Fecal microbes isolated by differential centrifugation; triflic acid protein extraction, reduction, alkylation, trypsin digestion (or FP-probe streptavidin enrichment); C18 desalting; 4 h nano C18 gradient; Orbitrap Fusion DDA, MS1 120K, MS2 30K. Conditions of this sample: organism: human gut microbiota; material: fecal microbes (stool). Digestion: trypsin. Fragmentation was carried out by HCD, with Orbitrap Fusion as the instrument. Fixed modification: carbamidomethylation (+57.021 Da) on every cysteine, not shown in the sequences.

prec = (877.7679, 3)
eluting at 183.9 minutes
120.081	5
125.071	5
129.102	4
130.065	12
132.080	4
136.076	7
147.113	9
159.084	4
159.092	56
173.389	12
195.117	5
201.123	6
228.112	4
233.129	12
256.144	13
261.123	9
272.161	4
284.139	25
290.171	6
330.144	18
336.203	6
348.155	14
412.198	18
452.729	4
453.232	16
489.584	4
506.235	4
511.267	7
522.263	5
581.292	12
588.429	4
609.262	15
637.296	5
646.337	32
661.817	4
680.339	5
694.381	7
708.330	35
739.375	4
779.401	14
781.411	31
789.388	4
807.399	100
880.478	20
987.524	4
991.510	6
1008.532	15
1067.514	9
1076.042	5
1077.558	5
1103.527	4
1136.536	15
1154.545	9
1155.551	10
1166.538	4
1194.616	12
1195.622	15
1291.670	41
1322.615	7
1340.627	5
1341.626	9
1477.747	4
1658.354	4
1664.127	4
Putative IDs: {"VVHGEDAVPYSWPWQVSLQYE(me)K": "highly likely"}
PTMs: methylation on E21
Molecular formula: C124H175N29O35
Monoisotopic mass: 2630.2805 Da
Matched intensity: 85%
Bonds covered: 18 of 21
What each peak is: 147.113 is y(1)+; 290.171 is y(2)+; 453.232 is y(3)+; 581.292 is y(4)+; 694.381 is y(5)+; 781.411 is y(6)+; 880.478 is y(7)+; 1008.532 is y(8)+; 1194.616 is y(9)+; 1291.670 is y(10)+; 646.337 is y(10)++; 1477.747 is y(11)+; 739.375 is y(11)++; 336.203 is b(3)+; 522.263 is b(5)+; 637.296 is b(6)+; 708.330 is b(7)+; 807.399 is b(8)+; 452.729 is b(9)++; 1067.514 is b(10)+; 1154.545 is b(11)+; 1340.627 is b(12)+; 129.102 is y(1)-H2O+; 272.161 is y(2)-H2O+; 991.510 is y(8)-NH3+; 789.388 is b(8)-H2O+; 1136.536 is b(11)-H2O+; 1322.615 is b(12)-H2O+; 661.817 is b(12)-H2O++; 680.339 is a(7)+; 779.401 is a(8)+; 201.123 is internal-SL; 233.129 is internal-PY-CO; 256.144 is internal-WP-CO; 261.123 is internal-PY; 284.139 is internal-WP; 330.144 is internal-PYS-H2O; 348.155 is internal-PYS; 412.198 is internal-PWQ; 511.267 is internal-PWQV; 136.076 is imm. Y; 159.092 is imm. W; 1155.551 is b(11)+ M+1; 1195.622 is y(9)+ M+1